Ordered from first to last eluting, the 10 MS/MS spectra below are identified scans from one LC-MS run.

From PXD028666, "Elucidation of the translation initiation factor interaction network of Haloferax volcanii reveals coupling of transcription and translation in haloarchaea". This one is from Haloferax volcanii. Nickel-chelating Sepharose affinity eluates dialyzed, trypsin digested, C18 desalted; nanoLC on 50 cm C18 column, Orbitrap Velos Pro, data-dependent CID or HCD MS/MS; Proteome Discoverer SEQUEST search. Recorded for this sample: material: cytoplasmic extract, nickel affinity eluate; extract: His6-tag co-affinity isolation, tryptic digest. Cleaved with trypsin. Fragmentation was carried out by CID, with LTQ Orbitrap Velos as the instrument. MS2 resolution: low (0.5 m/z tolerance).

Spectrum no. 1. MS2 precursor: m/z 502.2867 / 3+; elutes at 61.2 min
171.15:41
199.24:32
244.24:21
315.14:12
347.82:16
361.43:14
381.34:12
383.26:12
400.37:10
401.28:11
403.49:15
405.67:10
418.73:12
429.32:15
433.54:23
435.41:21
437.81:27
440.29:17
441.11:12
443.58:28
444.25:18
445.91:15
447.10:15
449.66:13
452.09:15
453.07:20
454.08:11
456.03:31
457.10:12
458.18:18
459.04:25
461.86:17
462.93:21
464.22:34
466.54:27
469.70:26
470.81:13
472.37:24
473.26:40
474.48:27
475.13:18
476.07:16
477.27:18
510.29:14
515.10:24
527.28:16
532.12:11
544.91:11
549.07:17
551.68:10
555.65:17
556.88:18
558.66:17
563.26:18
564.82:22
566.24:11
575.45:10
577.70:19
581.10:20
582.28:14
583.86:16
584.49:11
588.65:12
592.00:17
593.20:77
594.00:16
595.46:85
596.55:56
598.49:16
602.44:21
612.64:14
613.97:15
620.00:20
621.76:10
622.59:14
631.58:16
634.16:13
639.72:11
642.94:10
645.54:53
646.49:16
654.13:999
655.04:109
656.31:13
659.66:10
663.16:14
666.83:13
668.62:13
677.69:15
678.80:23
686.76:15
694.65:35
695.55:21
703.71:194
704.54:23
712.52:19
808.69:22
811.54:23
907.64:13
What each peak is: 244.24 -> y2; 595.46 -> y5; 808.69 -> y7; 654.13 -> y12++; 703.71 -> y13++; 199.24 -> b2; 811.54 -> b8; 456.03 -> b9++; 171.15 -> a2
What it could be:
* VVDNVAVNVTIHPK 0.99
Explained intensity: 45%
Order not shown by the fragments: D3-V7, T10-H12, P13-K14

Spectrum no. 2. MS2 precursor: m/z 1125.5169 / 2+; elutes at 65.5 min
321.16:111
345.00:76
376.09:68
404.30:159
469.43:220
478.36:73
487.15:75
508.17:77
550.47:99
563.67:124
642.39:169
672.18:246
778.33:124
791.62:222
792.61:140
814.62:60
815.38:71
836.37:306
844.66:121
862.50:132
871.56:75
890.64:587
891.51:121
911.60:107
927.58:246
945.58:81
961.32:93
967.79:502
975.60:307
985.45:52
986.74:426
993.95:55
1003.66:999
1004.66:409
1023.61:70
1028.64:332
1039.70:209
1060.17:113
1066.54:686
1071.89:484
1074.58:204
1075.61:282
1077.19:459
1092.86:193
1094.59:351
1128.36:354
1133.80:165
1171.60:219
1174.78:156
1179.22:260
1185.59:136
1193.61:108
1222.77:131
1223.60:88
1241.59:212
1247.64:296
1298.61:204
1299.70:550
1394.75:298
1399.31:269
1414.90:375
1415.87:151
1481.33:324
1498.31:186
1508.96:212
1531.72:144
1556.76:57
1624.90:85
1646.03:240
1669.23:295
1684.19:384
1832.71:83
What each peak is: 836.37 -> y9; 1247.64 -> y14; 791.62 -> b7; 890.64 -> b8; 1003.66 -> b9; 1171.60 -> b11; 1299.70 -> b13; 1414.90 -> b14; 478.36 -> b4-H2O; 985.45 -> b9-H2O; 986.74 -> b9-NH3; 862.50 -> a8; 975.60 -> a9; 792.61 -> b7 isotope; 891.51 -> b8 isotope; 1004.66 -> b9 isotope; 1415.87 -> b14 isotope
What it could be:
* HSDRPVVVLPAGADDDGDAGGET 0.90
Explained intensity: 33%
Order not shown by the fragments: H1-V7, P10-A11, G12-A13, D15-T23

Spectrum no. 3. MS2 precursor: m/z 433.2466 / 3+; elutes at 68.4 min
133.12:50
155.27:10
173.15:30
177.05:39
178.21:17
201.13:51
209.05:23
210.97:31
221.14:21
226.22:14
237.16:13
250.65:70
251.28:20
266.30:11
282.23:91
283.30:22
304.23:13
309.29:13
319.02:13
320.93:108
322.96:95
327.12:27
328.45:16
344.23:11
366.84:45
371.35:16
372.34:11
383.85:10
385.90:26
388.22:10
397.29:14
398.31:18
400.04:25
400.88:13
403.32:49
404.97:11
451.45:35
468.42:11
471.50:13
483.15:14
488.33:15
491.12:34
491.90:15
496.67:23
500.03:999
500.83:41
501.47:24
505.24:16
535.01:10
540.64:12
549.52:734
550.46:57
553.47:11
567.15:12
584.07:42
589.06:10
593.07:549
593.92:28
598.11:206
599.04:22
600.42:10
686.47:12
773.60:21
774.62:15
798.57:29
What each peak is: 403.32 -> y3; 250.65 -> y4++; 773.60 -> y6; 451.45 -> y7++; 500.03 -> y8++; 549.52 -> y9++; 593.07 -> y10++; 201.13 -> b2; 798.57 -> b7; 400.04 -> b7++; 282.23 -> b3-H2O; 173.15 -> a2
What it could be:
* LSVPKSWPVER 0.99
Explained intensity: 66%
From protein: Small ribosomal subunit protein eS4 (rps4e, A0A8T5BYS0)
Protein positions: 8-18
Order not shown by the fragments: S6-W7, V9-R11

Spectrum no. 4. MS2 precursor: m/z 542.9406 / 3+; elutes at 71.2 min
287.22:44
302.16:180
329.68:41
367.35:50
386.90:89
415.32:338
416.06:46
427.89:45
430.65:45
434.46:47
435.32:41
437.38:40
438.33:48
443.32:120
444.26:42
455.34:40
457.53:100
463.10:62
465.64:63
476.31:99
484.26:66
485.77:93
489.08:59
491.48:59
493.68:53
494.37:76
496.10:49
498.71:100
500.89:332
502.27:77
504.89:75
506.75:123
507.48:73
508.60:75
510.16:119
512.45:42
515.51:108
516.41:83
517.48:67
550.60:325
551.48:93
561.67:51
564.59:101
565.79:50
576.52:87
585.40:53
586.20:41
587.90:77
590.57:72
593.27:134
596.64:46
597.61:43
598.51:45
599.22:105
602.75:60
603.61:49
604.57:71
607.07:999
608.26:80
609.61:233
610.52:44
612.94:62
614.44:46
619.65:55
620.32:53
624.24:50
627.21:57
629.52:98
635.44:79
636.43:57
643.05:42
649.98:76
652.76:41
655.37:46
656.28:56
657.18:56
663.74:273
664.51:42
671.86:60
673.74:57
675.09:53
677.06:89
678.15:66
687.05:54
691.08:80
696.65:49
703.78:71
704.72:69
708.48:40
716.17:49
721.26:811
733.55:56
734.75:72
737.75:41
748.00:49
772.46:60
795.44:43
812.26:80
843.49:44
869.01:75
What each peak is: 635.44 -> y6; 772.46 -> y7; 386.90 -> y7++; 443.32 -> y8++; 500.89 -> y9++; 550.60 -> y10++; 607.07 -> y11++; 663.74 -> y12++; 721.26 -> y13++; 302.16 -> b3; 415.32 -> b4
What it could be:
* DADLIVDLHQGSTSR 0.99
Explained intensity: 38%
Order not shown by the fragments: D1-A2, Q10-R15

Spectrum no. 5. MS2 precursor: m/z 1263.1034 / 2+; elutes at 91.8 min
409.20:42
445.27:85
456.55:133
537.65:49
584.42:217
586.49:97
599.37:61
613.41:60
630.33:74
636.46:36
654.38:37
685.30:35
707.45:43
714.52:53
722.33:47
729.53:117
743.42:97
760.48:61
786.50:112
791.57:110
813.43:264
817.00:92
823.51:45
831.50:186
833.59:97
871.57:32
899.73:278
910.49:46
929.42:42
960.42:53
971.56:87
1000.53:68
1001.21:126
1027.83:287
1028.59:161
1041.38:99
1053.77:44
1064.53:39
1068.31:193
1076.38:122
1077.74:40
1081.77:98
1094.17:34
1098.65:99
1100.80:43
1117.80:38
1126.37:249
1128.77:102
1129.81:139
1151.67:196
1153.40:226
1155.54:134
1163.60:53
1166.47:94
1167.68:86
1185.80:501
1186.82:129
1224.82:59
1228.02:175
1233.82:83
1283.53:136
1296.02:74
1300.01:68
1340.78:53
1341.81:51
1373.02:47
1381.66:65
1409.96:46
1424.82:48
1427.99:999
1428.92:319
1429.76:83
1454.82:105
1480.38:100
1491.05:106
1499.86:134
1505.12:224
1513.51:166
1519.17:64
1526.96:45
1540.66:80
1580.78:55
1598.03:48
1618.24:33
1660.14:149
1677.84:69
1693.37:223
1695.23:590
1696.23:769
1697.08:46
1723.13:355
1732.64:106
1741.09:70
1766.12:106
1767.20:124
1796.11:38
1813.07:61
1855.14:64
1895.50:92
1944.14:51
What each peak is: 456.55 -> y4; 899.73 -> y9; 1027.83 -> y11; 1128.77 -> y12; 1185.80 -> y13; 1427.99 -> y15; 714.52 -> y15++; 1526.96 -> y16; 1598.03 -> y17; 1695.23 -> y18; 1766.12 -> y19; 1041.38 -> y22++; 1228.02 -> y25++; 445.27 -> b4; 760.48 -> b7; 831.50 -> b8; 1098.65 -> b11; 1340.78 -> b13; 1813.07 -> b19; 1409.96 -> y15-H2O; 613.41 -> b6-H2O; 743.42 -> b7-NH3; 813.43 -> b8-H2O; 910.49 -> b9-H2O; 971.56 -> a10; 584.42 -> y6 or y13-H2O++; 1186.82 -> y13 isotope; 1341.81 -> b13 isotope; 1428.92 -> y15 isotope; 1696.23 -> y18 isotope; 1767.20 -> y19 isotope
What it could be:
* ADEEADEAPAVELGTGASVEGAPLAR 0.99
Explained intensity: 49%
From protein: Uncharacterized protein (JK351_11145, A0A8T5C1L0)
Protein positions: 2-27
Order not shown by the fragments: D2-E4, A5-E7, E12-L13, G16-A17, S18-V19, E20-A22, P23-R26

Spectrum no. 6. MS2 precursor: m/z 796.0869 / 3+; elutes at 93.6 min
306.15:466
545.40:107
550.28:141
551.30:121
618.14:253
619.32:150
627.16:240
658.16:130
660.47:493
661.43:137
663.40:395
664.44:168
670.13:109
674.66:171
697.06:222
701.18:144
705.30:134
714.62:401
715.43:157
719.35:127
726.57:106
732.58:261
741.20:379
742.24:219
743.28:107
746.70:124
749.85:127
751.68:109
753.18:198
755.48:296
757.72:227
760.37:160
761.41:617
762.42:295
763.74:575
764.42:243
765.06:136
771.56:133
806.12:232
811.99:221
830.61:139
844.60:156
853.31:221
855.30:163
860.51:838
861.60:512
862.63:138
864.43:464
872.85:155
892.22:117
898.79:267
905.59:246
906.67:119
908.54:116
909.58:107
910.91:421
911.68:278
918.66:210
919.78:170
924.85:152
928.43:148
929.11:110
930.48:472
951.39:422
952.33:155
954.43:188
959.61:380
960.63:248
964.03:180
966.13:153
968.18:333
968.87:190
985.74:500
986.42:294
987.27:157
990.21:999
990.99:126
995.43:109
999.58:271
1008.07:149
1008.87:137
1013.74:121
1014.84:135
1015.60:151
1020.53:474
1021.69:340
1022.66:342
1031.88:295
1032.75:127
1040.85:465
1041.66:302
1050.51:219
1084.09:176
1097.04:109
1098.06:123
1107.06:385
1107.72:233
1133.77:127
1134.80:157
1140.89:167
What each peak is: 545.40 -> y5; 660.47 -> y6; 761.41 -> y7; 860.51 -> y8; 959.61 -> y9; 771.56 -> b8; 1013.74 -> b10; 658.16 -> b13++; 714.62 -> b14++; 864.43 -> b17++; 1107.06 -> b22++; 661.43 -> y6 isotope; 762.42 -> y7 isotope; 861.60 -> y8 isotope; 960.63 -> y9 isotope
What it could be:
* ASTKVLNGIEEGDLVVTDEAGIR 0.99
Explained intensity: 22%
Order not shown by the fragments: A1-G8, I9-E10, E11-D13, E19-I22

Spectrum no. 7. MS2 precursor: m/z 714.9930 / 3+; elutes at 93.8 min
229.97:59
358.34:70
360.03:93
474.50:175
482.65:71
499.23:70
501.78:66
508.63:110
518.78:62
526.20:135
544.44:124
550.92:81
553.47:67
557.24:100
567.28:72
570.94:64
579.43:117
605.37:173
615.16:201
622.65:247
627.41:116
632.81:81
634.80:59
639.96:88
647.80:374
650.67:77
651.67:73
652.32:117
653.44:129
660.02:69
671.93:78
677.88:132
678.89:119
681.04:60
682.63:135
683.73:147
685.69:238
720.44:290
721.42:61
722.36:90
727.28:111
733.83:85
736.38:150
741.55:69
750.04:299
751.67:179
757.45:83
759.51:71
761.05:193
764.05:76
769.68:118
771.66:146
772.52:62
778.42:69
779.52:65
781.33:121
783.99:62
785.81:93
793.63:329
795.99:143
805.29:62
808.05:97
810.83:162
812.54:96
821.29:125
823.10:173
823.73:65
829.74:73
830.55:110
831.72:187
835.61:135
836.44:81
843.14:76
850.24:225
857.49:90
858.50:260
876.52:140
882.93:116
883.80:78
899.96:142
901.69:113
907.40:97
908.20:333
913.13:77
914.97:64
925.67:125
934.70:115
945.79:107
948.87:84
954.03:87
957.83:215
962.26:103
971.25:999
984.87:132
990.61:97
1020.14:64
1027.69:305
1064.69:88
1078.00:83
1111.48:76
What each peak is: 474.50 -> y4; 605.37 -> y5; 720.44 -> y6; 823.10 -> y14++; 858.50 -> y15++; 908.20 -> y16++; 957.83 -> y17++; 229.97 -> b2; 499.23 -> b5; 1064.69 -> b10; 835.61 -> b15++; 971.25 -> b17++; 1027.69 -> b18++; 647.80 -> b12++ or b17+++; 721.42 -> y6 isotope
What it could be:
* DNVVASHIDLDDEDMDRLA 0.99
Explained intensity: 28%
From protein: Aldo/keto reductase (JK351_10280, A0A8T5C2H6)
Protein positions: 263-281
Order not shown by the fragments: D1-N2, S6-L10, D11-E13, D16-R17

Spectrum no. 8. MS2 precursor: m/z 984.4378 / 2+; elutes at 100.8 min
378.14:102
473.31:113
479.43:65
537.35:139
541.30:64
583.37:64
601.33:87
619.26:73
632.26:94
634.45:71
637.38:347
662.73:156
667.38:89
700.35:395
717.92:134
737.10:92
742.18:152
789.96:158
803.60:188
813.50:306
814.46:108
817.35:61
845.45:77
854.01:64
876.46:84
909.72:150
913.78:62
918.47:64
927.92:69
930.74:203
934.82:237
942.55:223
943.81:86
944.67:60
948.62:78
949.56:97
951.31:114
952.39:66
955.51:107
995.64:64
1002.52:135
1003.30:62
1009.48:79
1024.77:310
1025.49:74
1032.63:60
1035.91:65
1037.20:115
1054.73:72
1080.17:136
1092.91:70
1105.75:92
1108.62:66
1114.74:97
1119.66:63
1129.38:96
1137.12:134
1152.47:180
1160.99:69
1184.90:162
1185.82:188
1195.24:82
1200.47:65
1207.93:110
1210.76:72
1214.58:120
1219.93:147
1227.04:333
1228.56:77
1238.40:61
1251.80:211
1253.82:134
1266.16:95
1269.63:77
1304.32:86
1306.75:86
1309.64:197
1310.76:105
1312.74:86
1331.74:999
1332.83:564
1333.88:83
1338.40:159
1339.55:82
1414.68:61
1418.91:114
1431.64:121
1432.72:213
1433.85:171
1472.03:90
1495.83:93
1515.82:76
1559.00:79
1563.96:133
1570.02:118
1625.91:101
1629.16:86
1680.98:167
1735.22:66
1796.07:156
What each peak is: 537.35 -> y4; 700.35 -> y5; 813.50 -> y6; 942.55 -> y7; 1331.74 -> y10; 1432.72 -> y11; 479.43 -> b4; 637.38 -> b6; 1431.64 -> b12; 619.26 -> b6-H2O; 845.45 -> b8-H2O; 1009.48 -> b9-NH3; 814.46 -> y6 isotope; 1332.83 -> y10 isotope; 1433.85 -> y11 isotope
What it could be:
* DFESGTPEYEIYTFNR 0.99
Explained intensity: 29%
From protein: ArNOG04375 family protein (HVO_0421, D4GRW2)
Protein positions: 425-440
Order not shown by the fragments: D1-S4, P7-Y9, T13-R16

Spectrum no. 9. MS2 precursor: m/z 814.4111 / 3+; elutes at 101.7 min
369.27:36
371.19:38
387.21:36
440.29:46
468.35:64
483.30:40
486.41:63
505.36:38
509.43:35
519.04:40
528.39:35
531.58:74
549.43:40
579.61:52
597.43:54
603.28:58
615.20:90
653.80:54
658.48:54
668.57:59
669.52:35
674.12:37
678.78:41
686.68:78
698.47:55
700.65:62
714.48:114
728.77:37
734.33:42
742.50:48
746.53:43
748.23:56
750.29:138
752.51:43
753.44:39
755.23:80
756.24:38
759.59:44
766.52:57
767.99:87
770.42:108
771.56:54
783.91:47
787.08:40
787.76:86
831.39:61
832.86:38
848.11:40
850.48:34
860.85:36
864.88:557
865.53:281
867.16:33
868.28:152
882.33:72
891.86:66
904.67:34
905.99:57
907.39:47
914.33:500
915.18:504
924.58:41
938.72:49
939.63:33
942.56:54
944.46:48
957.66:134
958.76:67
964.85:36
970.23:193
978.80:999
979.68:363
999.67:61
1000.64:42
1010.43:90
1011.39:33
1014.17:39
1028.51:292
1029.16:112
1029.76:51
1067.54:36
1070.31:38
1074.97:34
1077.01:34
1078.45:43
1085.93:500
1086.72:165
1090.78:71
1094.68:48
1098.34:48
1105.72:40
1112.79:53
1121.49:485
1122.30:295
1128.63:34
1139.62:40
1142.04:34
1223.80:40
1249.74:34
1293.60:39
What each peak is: 505.36 -> y4; 957.66 -> y8; 1094.68 -> y9; 750.29 -> y12++; 864.88 -> y14++; 914.33 -> y15++; 978.80 -> y16++; 1028.51 -> y17++; 1085.93 -> y18++; 1121.49 -> y19++; 387.21 -> b4; 486.41 -> b5; 615.20 -> b6; 714.48 -> b7; 958.76 -> y8 isotope
What it could be:
* SLADVEVNDYLQHPLIEKTEQ 0.99
Explained intensity: 41%
Order not shown by the fragments: S1-L2, N8-D9, Y10-Q12, P14-E17, K18-Q21

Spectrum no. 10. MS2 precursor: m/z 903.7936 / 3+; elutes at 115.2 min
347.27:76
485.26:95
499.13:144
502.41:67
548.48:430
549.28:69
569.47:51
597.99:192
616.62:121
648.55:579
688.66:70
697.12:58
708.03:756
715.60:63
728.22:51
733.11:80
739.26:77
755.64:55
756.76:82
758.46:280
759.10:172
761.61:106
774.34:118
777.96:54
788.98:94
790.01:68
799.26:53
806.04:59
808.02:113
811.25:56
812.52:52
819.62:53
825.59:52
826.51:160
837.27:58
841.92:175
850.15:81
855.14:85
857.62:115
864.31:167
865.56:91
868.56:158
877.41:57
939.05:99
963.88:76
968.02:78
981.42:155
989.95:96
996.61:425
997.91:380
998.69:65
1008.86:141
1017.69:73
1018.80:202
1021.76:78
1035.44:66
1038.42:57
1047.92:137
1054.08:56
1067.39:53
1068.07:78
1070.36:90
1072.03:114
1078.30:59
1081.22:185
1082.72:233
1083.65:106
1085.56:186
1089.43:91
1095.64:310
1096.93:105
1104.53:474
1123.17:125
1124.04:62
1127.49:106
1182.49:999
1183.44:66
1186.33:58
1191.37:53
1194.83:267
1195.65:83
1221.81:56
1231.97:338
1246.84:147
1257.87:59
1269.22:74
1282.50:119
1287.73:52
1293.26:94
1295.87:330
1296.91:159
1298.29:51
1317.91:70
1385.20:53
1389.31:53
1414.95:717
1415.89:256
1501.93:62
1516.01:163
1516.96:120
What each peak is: 347.27 -> y3; 616.62 -> y6; 715.60 -> y7; 1246.84 -> y12; 1317.91 -> y13; 1414.95 -> y14; 708.03 -> y14++; 1516.01 -> y15; 758.46 -> y15++; 808.02 -> y16++; 857.62 -> y17++; 774.34 -> y23+++; 855.14 -> y25+++; 755.64 -> b6; 826.51 -> b7; 996.61 -> b9; 499.13 -> b9++; 1095.64 -> b10; 548.48 -> b10++; 1194.83 -> b11; 597.99 -> b11++; 1295.87 -> b12; 648.55 -> b12++; 697.12 -> b13++; 997.91 -> b19++; 1047.92 -> b20++; 1182.49 -> b23++; 1231.97 -> b24++; 1282.50 -> b25++; 1195.65 -> b11 isotope; 1296.91 -> b12 isotope; 1415.89 -> y14 isotope; 1516.96 -> y15 isotope
What it could be:
* M[Oxidation]LEHDIAGLVVTPADDDGEVLGVVTK 0.99
Explained intensity: 57%
From protein: CBS domain-containing protein (FQA18_03875, A0A558GDP7)
Protein positions: 226-251
Order not shown by the fragments: L2-E3, H4-I6, G8-L9, D15-E19, L21-V23